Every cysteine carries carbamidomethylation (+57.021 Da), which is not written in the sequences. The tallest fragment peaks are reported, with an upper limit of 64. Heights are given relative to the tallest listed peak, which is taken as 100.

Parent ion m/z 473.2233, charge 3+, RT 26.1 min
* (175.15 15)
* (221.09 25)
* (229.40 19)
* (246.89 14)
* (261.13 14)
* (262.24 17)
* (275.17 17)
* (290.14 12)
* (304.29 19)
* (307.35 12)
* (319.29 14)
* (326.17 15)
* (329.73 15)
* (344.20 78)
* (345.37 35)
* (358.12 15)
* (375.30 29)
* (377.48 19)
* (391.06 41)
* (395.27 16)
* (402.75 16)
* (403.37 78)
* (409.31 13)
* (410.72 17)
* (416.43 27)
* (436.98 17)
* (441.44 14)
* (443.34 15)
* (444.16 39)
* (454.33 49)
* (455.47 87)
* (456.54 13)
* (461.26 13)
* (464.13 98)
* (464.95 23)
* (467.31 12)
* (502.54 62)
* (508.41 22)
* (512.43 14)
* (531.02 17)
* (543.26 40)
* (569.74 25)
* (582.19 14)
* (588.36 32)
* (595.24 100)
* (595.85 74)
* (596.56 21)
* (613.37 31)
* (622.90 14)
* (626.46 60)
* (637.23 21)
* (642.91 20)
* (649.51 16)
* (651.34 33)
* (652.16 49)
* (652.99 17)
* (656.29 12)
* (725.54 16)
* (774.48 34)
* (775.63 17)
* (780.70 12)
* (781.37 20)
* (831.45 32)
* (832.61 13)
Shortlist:
* HNIFTPAEMDSR | 99%
PTMs: none
Chemical formula: C60H92N18O20S
Calculated monoisotopic mass: 1416.6456 Da
Error: +1.7 ppm
Share of listed intensity explained: 16%
Bond coverage: 5 of 11
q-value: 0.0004
Measured neutral mass: 1416.648 Da
Order taken from the database: H1-T5, P6-A7, M9-D10
Assigned peaks:
* (175.15 15) = y1
* (221.09 25) = n/a
* (229.40 19) = n/a
* (246.89 14) = n/a
* (261.13 14) = n/a
* (262.24 17) = y2
* (275.17 17) = n/a
* (290.14 12) = n/a
* (304.29 19) = n/a
* (307.35 12) = b5^2+
* (319.29 14) = y5^2+
* (326.17 15) = n/a
* (329.73 15) = n/a
* (344.20 78) = n/a
* (345.37 35) = n/a
* (358.12 15) = n/a
* (375.30 29) = n/a
* (377.48 19) = n/a
* (391.06 41) = b7^2+
* (395.27 16) = n/a
* (402.75 16) = n/a
* (403.37 78) = y7^2+
* (409.31 13) = n/a
* (410.72 17) = n/a
* (416.43 27) = n/a
* (436.98 17) = n/a
* (441.44 14) = n/a
* (443.34 15) = n/a
* (444.16 39) = n/a
* (454.33 49) = n/a
* (455.47 87) = n/a
* (456.54 13) = n/a
* (461.26 13) = n/a
* (464.13 98) = n/a
* (464.95 23) = n/a
* (467.31 12) = n/a
* (502.54 62) = n/a
* (508.41 22) = y4
* (512.43 14) = b4 or b9-18^2+
* (531.02 17) = n/a
* (543.26 40) = n/a
* (569.74 25) = n/a
* (582.19 14) = n/a
* (588.36 32) = n/a
* (595.24 100) = n/a
* (595.85 74) = n/a
* (596.56 21) = n/a
* (613.37 31) = b5
* (622.90 14) = n/a
* (626.46 60) = n/a
* (637.23 21) = y5
* (642.91 20) = n/a
* (649.51 16) = n/a
* (651.34 33) = n/a
* (652.16 49) = n/a
* (652.99 17) = n/a
* (656.29 12) = n/a
* (725.54 16) = n/a
* (774.48 34) = n/a
* (775.63 17) = n/a
* (780.70 12) = n/a
* (781.37 20) = b7
* (831.45 32) = n/a
* (832.61 13) = n/a

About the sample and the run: The study's record names Acetobacterium wieringae and Anaerotignum neopropionicum DSM 3847. Recorded for this sample: strain: Acetobacterium wieringae strain JM + Anaerotignum neopropionicum DSM 3847; material: cell pellet; treatment: carbon monoxide with 20 mM acetate; medium: basal medium with 1 mM formate, 0.1 g/L yeast extract, 20 mM acetate, CO/N2/CO2 (50:30:20) headspace; time: day 15; extract: SDS lysate, in-gel trypsin digest; fraction: gel slice 2. Proteolysis was carried out with trypsin. MS2 spectra: CID, acquired on LTQ Orbitrap. Fragments were measured at unit resolution, so match them within 0.5 m/z.